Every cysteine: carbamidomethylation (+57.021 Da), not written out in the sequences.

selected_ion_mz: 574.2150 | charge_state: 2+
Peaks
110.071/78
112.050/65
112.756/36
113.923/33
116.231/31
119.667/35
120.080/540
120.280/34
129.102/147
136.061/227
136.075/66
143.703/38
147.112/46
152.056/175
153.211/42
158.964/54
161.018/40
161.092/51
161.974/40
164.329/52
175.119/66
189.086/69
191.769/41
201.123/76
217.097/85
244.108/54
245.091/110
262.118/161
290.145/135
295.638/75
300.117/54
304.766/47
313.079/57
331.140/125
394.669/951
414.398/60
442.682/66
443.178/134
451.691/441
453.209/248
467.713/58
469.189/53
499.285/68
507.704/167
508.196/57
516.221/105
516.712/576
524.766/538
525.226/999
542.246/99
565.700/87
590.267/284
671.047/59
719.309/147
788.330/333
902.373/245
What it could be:
- FNS(+79.97)EHYRD (prob. 99%)
Modifications: phosphorylation on S3; Molecular formula: C46H63N14O19P; Mass error: +2.0 ppm; Explained intensity: 58%
What each peak is: 110.071 [H immonium]; 120.080 [F immonium]; 136.075 [Y immonium]; 244.108 [b2-H2O]; 245.091 [b2-NH3]; 262.118 [b2]; 290.145 [y2]; 295.638 [y4++]; 331.140 [b3-H3PO4]; 394.669 [y6-H3PO4++]; 451.691 [y7-H3PO4++]; 453.209 [y3]; 525.226 [p-H3PO4++]; 565.700 [p-NH3++]; 590.267 [y4]; 719.309 [y5]; 788.330 [y6-H3PO4]; 902.373 [y7-H3PO4]

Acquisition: The study covers Saccharomyces cerevisiae and Homo sapiens. The mass spectrometer used for acquisition was Orbitrap Fusion Lumos.